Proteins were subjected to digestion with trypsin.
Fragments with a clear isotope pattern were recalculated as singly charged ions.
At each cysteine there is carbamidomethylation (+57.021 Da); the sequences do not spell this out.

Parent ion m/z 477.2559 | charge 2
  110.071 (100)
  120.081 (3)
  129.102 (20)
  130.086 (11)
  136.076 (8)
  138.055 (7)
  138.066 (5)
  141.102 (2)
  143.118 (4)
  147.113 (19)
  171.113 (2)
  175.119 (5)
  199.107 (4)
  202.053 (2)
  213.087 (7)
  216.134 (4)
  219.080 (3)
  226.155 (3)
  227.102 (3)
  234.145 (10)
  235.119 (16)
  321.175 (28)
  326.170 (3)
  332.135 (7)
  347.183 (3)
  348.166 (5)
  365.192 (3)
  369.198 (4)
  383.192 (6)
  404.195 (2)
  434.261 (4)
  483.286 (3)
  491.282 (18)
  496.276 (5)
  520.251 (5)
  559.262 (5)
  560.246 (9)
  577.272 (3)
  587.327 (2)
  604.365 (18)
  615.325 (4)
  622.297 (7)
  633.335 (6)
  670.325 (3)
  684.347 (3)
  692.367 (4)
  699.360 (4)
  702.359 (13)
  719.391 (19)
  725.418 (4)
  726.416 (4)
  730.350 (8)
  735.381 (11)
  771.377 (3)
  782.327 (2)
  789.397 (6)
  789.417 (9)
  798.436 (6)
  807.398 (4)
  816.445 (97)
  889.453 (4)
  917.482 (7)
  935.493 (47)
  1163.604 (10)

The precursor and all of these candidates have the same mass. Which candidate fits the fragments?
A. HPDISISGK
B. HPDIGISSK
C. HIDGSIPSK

Pick B, HPDIGISSK.

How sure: high
Peaks accounted for: [(147.113, "y1"), (234.145, "y2"), (321.175, "y3"), (434.261, "y4"), (491.282, "y5"), (604.365, "y6"), (719.391, "y7"), (816.445, "y8"), (235.119, "b2"), (520.251, "b5"), (633.335, "b6"), (807.398, "b8"), (129.102, "y1-18"), (130.086, "y1-17"), (216.134, "y2-18"), (798.436, "y8-18"), (332.135, "b3-18"), (615.325, "b6-18"), (702.359, "b7-18"), (143.118, "internal-IG-28"), (171.113, "internal-IG"), (213.087, "internal-PD"), (326.170, "internal-PDI"), (383.192, "internal-PDIG"), (496.276, "internal-PDIGI"), (110.071, "immonium H")]